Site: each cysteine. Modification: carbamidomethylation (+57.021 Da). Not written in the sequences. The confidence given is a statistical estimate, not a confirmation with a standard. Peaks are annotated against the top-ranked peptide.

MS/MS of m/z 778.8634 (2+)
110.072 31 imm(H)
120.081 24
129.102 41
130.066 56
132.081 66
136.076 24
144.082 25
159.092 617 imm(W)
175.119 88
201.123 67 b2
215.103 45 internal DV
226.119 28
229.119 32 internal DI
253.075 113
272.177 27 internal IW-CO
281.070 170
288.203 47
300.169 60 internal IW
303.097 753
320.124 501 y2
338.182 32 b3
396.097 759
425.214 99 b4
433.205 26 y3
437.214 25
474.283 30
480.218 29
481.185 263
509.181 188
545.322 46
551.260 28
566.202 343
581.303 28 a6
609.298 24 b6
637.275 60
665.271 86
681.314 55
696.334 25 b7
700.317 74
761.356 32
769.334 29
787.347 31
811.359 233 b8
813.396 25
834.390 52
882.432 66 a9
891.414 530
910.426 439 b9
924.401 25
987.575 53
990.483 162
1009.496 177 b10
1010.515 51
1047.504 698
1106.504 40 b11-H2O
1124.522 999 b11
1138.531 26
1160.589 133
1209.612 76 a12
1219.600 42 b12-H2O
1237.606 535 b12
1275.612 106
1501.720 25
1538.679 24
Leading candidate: VTHSPSSDVVDIWD (99%)
Calculated mass: 1555.7155 Da
Precursor error: -2.1 ppm
Explained intensity: 44%
Backbone bonds with an ion: 10 of 13
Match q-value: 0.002

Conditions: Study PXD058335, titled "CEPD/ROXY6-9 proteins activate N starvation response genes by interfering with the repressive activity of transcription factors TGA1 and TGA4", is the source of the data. Taxonomy: Arabidopsis thaliana. Experimental condition: strain: Col-0; material: root; treatment: biotin 150 µM, 1 h; extract: streptavidin pull-down of biotinylated proteins. Protease for the digest: trypsin. The spectra were recorded on Q Exactive HF. Peaks come from MaxQuant's processed lists, in which most multiply charged fragments are given as 1+.